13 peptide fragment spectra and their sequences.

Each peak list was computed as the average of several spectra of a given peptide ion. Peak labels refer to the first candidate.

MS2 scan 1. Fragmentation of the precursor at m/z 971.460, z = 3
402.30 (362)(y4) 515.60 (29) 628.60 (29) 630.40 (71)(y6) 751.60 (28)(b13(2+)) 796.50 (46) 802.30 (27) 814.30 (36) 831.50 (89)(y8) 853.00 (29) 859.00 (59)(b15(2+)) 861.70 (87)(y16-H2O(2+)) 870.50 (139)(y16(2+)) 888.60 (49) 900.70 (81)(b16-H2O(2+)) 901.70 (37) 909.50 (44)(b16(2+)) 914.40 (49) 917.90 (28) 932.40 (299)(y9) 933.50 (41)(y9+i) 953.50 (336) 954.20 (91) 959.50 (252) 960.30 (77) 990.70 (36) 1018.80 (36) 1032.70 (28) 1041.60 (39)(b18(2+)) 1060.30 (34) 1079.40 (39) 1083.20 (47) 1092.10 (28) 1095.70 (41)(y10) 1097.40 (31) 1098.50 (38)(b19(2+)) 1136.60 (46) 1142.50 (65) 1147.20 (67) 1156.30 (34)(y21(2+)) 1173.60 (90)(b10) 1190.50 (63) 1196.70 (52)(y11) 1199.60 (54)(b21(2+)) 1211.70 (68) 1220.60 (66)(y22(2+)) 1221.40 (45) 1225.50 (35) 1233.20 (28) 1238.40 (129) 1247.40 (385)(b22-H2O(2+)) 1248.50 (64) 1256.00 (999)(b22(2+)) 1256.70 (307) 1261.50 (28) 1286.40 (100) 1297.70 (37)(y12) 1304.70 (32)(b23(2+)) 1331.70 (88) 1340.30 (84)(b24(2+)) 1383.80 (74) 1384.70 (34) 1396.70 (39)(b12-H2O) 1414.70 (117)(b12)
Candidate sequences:
1. ELTEEEQNSLLQSNTTYTNSDLPASK (very strong, 99%)
Elemental formula: C121H194N32O51

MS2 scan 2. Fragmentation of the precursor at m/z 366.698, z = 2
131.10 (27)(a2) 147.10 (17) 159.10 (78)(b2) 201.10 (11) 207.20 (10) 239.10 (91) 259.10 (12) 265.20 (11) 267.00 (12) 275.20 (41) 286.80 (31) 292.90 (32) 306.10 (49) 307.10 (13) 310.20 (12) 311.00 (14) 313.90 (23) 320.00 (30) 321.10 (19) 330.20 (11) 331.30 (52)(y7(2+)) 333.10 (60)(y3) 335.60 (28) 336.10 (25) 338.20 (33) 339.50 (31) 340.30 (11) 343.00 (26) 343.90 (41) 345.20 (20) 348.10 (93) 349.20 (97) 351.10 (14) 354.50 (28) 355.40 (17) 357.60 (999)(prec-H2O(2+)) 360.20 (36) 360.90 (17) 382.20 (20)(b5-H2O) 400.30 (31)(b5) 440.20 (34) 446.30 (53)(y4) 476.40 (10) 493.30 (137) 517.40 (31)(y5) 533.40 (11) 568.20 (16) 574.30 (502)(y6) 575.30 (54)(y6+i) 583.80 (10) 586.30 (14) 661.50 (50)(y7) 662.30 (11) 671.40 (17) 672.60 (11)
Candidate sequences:
1. ASGALGEK (very strong, 99%)
Elemental formula: C30H53N9O12

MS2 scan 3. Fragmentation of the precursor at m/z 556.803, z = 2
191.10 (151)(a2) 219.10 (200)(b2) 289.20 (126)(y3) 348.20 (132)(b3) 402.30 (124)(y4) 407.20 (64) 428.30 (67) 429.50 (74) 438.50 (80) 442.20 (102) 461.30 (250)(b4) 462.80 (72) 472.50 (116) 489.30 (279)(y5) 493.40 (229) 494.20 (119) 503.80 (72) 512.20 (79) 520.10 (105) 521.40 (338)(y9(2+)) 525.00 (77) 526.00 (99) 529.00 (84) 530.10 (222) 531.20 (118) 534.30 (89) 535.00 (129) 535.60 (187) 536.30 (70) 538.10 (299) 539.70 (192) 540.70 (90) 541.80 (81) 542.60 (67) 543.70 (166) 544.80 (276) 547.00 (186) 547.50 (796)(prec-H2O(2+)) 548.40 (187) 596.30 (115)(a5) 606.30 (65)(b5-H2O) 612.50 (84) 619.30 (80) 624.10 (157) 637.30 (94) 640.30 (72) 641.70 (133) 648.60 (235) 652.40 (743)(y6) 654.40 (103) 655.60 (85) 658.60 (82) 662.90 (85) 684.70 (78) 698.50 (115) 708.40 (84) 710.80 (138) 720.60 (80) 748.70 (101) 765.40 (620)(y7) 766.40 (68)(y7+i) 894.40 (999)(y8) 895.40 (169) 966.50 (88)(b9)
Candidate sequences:
1. AFELYSLAAK (very strong, 99%)
Elemental formula: C53H81N11O15

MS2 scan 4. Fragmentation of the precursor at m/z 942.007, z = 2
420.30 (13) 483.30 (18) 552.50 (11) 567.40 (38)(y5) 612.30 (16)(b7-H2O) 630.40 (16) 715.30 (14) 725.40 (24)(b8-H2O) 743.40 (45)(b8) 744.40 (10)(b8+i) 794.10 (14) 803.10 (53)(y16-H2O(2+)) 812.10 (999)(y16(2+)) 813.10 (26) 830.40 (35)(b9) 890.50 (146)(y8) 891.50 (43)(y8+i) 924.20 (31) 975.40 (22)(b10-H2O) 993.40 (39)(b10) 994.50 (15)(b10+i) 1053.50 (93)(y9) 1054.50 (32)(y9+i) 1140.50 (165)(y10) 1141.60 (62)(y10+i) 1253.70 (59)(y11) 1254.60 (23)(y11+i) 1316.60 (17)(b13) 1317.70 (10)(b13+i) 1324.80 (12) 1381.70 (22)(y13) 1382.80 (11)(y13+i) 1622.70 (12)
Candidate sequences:
1. FLPGSGAISYPLIFSTGR (very strong, 99%)
Elemental formula: C89H135N21O24

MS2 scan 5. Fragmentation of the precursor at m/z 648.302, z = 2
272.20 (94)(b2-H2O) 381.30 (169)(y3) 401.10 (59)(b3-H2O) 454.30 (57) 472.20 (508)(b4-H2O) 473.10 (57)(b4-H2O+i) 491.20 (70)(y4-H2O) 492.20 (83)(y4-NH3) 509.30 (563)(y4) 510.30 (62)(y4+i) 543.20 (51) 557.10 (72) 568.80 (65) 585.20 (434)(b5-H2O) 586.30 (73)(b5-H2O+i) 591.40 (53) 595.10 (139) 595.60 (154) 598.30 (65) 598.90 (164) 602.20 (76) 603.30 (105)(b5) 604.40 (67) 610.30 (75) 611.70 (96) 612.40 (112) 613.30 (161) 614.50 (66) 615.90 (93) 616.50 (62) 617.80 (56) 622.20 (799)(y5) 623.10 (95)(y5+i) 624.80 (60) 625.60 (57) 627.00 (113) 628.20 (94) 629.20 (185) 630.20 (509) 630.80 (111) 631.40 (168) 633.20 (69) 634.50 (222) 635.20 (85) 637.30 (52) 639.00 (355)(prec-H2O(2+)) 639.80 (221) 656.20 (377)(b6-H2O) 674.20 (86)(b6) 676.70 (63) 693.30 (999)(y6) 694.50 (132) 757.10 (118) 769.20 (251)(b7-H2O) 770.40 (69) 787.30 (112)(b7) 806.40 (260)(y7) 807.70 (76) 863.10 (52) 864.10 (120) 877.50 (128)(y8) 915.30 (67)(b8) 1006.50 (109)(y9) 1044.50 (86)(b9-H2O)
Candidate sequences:
1. EC(cam)EALALQM(ox)SK (very strong, 99%)
Elemental formula: C52H90N14O20S2

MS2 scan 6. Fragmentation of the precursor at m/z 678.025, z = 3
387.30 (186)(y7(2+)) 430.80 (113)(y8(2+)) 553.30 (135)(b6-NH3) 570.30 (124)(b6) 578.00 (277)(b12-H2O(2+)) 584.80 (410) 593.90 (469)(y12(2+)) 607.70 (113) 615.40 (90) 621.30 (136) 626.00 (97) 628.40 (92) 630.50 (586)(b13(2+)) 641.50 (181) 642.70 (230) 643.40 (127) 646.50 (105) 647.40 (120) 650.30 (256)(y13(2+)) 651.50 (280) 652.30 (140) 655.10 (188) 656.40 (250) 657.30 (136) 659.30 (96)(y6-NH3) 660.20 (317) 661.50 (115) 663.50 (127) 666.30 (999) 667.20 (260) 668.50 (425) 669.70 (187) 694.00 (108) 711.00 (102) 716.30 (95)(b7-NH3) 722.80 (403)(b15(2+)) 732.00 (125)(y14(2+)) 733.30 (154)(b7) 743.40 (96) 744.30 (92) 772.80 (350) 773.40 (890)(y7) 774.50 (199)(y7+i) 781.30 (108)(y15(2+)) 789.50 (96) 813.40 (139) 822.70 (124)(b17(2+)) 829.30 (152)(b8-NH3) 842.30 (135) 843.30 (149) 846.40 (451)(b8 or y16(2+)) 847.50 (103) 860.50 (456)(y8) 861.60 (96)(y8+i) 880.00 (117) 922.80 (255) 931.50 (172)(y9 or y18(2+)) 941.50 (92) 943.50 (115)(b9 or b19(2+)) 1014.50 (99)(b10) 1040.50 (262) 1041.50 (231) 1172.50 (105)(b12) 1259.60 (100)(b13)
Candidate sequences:
1. GIGNEVYLPASASPSISEIK (strong, 90%)
Elemental formula: C90H146N22O31

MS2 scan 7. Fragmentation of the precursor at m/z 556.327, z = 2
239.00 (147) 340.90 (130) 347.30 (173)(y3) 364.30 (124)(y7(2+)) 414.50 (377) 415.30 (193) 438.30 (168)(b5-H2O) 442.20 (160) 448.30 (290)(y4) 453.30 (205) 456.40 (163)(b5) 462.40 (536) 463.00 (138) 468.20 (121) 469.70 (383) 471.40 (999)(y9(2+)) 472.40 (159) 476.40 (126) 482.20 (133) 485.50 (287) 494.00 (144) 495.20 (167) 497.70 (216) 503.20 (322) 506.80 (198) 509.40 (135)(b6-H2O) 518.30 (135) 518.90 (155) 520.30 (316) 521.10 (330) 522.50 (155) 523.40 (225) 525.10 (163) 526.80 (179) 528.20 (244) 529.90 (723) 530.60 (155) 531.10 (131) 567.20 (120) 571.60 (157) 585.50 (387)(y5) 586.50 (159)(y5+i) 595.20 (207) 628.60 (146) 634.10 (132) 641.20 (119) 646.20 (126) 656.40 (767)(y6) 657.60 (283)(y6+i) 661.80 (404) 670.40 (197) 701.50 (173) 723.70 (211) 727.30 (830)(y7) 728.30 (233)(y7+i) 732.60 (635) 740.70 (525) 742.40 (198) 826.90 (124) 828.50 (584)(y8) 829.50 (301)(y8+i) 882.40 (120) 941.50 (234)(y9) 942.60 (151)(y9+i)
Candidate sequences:
1. GILTAAHTSLK (very strong, 99%)
Elemental formula: C49H86N14O15

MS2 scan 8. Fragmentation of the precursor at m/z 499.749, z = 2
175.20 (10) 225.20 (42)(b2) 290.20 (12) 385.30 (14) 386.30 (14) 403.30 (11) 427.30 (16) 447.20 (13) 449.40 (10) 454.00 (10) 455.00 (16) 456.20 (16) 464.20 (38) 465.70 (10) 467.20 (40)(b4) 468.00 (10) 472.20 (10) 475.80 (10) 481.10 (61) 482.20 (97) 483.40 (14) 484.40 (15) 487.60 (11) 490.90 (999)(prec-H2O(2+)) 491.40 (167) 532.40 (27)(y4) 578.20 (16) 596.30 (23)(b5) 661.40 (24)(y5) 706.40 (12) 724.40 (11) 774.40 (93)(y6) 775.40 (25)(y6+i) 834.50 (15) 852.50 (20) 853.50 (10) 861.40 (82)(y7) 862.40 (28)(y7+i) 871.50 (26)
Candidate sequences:
1. HSLEEQQK (very strong, 99%)
Elemental formula: C41H67N13O16

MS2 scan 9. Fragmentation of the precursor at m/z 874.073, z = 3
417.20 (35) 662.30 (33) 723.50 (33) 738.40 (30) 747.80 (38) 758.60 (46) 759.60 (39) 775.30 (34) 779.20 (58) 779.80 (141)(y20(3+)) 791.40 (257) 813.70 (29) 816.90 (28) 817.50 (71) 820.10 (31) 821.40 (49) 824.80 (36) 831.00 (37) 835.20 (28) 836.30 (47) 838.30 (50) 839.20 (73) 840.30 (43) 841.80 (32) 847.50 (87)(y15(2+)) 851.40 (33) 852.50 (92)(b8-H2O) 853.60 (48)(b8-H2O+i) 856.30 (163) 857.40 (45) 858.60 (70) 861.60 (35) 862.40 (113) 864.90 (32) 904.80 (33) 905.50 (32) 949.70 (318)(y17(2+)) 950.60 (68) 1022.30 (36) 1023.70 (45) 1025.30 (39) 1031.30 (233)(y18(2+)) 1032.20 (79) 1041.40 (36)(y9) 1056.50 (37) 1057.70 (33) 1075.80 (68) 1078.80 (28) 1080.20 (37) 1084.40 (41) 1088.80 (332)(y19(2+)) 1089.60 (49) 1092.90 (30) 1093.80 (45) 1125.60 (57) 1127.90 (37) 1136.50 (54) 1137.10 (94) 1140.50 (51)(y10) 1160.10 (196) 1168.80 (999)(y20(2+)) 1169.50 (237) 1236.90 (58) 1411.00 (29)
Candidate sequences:
1. GGGIC(cam)DYFGISTDHVDILM(ox)GTFTK (strong, 90%)
Elemental formula: C115H174N28O38S2

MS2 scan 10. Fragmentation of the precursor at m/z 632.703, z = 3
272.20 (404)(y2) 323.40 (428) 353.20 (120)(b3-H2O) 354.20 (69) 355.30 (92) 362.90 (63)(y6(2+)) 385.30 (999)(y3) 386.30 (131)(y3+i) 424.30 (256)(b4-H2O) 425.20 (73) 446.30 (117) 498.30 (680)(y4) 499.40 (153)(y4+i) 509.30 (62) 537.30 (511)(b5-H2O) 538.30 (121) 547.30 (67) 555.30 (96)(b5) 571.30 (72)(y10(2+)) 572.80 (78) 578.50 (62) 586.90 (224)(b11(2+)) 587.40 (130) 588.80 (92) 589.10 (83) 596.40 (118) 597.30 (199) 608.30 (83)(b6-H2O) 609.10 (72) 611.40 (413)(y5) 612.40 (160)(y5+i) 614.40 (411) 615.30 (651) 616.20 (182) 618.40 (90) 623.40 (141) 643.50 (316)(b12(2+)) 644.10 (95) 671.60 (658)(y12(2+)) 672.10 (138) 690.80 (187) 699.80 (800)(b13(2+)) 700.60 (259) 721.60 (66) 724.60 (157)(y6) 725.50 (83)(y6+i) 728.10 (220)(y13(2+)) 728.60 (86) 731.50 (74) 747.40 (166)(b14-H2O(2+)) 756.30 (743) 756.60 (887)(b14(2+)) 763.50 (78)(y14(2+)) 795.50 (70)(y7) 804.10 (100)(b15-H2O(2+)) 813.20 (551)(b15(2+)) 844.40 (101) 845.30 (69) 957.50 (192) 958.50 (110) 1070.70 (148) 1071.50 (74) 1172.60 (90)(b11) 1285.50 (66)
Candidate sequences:
1. EQLAIAEFAQALLIIPR (very strong, 99%)
Elemental formula: C88H146N22O24

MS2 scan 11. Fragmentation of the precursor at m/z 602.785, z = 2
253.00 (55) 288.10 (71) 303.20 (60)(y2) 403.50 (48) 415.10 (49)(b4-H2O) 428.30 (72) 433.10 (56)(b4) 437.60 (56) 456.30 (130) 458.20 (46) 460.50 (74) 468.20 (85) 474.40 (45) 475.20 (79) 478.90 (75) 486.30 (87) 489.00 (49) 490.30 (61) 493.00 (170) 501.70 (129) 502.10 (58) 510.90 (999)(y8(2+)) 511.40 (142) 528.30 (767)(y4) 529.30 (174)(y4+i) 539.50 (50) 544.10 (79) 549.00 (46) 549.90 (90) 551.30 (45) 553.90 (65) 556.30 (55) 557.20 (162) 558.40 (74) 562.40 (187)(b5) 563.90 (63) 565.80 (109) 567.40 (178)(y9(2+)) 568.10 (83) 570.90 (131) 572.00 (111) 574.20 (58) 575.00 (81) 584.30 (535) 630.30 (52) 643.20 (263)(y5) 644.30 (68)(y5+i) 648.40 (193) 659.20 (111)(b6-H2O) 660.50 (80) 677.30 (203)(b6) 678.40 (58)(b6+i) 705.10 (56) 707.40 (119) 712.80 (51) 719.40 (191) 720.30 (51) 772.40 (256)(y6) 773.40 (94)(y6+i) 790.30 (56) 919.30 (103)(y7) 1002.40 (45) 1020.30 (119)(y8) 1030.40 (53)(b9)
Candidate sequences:
1. AITM(ox)EDPQQR (very strong, 99%)
Elemental formula: C48H81N15O19S

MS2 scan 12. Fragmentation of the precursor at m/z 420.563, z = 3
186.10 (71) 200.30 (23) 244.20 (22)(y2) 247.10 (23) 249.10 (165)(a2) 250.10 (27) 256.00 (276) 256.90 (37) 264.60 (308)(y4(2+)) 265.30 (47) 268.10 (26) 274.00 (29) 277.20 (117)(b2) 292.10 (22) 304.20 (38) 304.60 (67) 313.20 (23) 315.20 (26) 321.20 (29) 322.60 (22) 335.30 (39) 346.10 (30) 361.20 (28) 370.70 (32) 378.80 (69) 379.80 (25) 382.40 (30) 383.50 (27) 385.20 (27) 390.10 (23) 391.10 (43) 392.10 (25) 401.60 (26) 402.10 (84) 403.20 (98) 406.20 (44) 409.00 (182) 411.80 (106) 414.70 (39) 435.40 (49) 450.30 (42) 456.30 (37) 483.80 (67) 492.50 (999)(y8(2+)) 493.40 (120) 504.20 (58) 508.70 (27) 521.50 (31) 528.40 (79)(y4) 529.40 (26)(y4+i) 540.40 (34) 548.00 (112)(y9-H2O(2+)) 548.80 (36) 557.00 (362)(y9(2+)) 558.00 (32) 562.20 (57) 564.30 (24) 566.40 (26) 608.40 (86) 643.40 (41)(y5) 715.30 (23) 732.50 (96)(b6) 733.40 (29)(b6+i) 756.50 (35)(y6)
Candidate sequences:
1. FENILDQRPK (very strong, 99%)
Elemental formula: C56H90N16O17

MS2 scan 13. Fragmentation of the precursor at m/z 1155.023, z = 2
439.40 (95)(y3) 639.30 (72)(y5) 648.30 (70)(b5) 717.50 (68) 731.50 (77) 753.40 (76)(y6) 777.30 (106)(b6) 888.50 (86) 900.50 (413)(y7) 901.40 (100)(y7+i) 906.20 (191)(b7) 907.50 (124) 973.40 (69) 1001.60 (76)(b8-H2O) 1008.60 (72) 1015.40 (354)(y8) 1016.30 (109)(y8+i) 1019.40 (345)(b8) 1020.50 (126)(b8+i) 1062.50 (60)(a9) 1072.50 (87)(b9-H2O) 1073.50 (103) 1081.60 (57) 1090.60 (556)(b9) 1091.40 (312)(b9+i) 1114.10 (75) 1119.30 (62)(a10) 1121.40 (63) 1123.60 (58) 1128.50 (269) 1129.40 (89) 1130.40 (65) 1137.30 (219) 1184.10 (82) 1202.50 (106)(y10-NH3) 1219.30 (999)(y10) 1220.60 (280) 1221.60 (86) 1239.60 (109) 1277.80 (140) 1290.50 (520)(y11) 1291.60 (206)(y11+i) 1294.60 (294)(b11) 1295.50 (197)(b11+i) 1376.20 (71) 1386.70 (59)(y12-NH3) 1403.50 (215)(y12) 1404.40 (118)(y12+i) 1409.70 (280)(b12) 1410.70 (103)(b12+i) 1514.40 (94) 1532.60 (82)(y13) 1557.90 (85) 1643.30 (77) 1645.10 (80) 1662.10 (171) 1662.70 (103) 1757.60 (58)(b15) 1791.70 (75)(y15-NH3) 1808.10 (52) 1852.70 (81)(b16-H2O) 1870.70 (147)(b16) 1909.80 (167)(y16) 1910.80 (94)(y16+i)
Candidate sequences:
1. HFDTFEELAGFDFNSIYEK (very strong, 99%)
Elemental formula: C108H145N23O34

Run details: The sample originates from Schizosaccharomyces pombe. Fragmentation by CID. The fragment scans are low resolution (about ±0.5 m/z).